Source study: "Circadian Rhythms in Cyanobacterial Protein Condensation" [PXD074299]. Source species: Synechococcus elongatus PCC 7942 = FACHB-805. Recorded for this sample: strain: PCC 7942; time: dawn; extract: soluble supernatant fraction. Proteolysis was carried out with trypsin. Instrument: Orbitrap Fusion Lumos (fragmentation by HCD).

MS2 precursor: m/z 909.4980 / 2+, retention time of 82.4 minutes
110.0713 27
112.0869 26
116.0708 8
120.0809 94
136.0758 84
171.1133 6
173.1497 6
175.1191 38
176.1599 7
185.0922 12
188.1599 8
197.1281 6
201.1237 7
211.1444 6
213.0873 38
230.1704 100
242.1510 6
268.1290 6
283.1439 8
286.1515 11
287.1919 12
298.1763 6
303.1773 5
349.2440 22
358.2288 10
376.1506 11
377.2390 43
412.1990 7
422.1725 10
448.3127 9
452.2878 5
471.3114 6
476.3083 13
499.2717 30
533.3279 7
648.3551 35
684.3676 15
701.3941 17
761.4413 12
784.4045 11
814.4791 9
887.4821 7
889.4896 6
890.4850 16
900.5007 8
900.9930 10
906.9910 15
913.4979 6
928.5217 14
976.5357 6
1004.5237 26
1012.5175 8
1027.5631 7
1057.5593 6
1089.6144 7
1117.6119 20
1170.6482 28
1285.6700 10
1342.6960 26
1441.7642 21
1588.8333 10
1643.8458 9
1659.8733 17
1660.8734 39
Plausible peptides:
  (+229.16)-FVGDLENLPTSLQR: high, 99%
PTMs: a TMT 6/10/11-plex tag on the N-terminus
Precursor error: -3.9 ppm
Intensity explained: 60%
Cleavages seen: 10 of 13
Protein: Isoprenyl transferase (Synpcc7942_0264, Q31RM3)
Taxon: Synechococcus elongatus
Precursor neutral mass: 1816.981 Da
Peak identities: 230.1704 = tag ion, 120.0809 = imm F, 377.2390 = b1, 175.1191 = y1, 648.3551 = b4, 1170.6482 = y10, 1004.5237 = b7, 1342.6960 = y12, 112.0869 = imm R-NH3, 349.2440 = a1, 1441.7642 = y13, 1117.6119 = b8, 701.3941 = y6, 890.4850 = b6, 684.3676 = y6-NH3, 928.5217 = y8, 476.3083 = b2, 761.4413 = b5, 286.1515 = y2-NH3, 1285.6700 = y11, 900.9930 = p-NH3++, 448.3127 = a2, 814.4791 = y7, 900.5007 = p-H2O++, 201.1237 = int SL, 1089.6144 = a8, 533.3279 = b3, 1057.5593 = y9, 976.5357 = a7, 242.1510 = int LQ, 211.1444 = int LP, 303.1773 = y2